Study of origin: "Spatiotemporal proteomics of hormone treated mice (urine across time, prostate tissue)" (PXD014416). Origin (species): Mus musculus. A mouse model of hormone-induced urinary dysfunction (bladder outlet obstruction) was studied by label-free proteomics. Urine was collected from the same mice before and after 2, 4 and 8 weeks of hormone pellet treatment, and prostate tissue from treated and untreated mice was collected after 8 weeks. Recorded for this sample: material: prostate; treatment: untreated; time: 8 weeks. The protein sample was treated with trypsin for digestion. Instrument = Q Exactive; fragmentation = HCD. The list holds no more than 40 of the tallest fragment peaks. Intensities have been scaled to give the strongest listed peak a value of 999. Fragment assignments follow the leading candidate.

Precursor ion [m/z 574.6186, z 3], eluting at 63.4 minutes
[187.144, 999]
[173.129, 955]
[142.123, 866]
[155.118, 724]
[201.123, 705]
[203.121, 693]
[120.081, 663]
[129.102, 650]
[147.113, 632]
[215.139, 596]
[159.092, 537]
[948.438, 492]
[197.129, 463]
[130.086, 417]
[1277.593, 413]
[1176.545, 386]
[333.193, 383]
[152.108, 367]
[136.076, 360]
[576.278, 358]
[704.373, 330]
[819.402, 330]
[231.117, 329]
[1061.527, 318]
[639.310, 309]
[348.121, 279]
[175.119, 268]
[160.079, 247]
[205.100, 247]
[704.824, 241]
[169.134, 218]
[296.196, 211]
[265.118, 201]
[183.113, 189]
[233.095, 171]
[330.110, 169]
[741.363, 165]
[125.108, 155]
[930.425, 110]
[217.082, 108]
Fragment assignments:
ion	m/z
a2	187.14
int. TV-CO	173.13
int. TV	201.12
int. VM-CO	203.12
y1-H2O	129.10
y1	147.11
b2	215.14
imm. W	159.09
y7	948.44
b2-H2O	197.13
y1-NH3	130.09
y10	1277.59
y9	1176.55
y2	333.19
y4	576.28
y5	704.37
y6	819.40
int. VM	231.12
y8	1061.53
y10²⁺	639.31
int. MTD	348.12
int. MT-CO	205.10
y11²⁺	704.82
b3-H2O	296.20
int. TV-H2O	183.11
int. MT	233.10
int. MTD-H2O	330.11
y7-H2O	930.43
int. TD	217.08
Best candidate: LTVMTDLEDKNEWK, 0.99
Modifications: none
Share of listed intensity explained: 74%
Cleavages seen: 11 of 13
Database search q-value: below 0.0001
Source protein: Vesicular integral-membrane protein VIP36 (Lman2, Q9DBH5)
Protein positions: 226-239